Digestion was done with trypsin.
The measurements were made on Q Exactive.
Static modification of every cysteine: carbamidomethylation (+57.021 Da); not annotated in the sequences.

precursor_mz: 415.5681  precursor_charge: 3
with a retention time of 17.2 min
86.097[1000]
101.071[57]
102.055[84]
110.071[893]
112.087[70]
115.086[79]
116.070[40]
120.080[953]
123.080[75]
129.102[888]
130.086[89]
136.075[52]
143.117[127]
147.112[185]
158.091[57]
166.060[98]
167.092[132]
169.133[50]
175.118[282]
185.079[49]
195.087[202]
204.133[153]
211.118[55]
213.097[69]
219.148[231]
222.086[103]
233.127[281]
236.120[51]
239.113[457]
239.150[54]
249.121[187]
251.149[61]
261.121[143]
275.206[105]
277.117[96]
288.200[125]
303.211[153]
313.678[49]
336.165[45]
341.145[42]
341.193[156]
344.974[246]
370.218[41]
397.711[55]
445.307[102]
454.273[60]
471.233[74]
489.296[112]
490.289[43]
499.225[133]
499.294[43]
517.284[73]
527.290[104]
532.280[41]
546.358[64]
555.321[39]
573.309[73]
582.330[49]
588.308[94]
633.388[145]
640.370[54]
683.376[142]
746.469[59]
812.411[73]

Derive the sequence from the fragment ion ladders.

From precursor m/z 415.5681 and charge 3+, the neutral mass comes to 1243.682 Da.

y series, C-terminal residue first, counted from water plus a proton (19.018):
y1 147.112: +128.094 = K
y2 275.206: +128.094 = K
y4 445.307: +170.101 = a gap, perhaps A + V, or G + L/I
y5 546.358: +101.051 = T
y6 633.388: +87.030 = S
y7 746.469: +113.081 = L/I
From: last y ion; to: whole peptide (MH+); difference: 498.22 = a gap (residues unknown)

b ladder as read from the N-terminus, with a proton (1.007) as the base:
b2 239.113: +238.106 = a gap, perhaps H + T
b3 336.165: +97.052 = P
b4 499.225: +163.060 = Y

Sequence with mass gaps: [238.106]PYLST[170.101]KK. I and L are not distinguished.

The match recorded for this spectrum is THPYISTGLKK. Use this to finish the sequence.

- TH: calculated 238.107, observed 238.106
- GL: calculated 170.106, observed 170.101
Whole peptide: calculated 1243.692 Da, measured 1243.682.

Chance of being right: 0.99
Assignments:
  86.097 imm. L/I
  110.071 imm. H
  129.102 y1-H2O
  130.086 y1-NH3
  136.075 imm. Y
  147.112 y1
  211.118 a2
  239.113 b2
  275.206 y2
  336.165 b3
  445.307 y4
  471.233 a4
  499.225 b4
  546.358 y5
  633.388 y6
  746.469 y7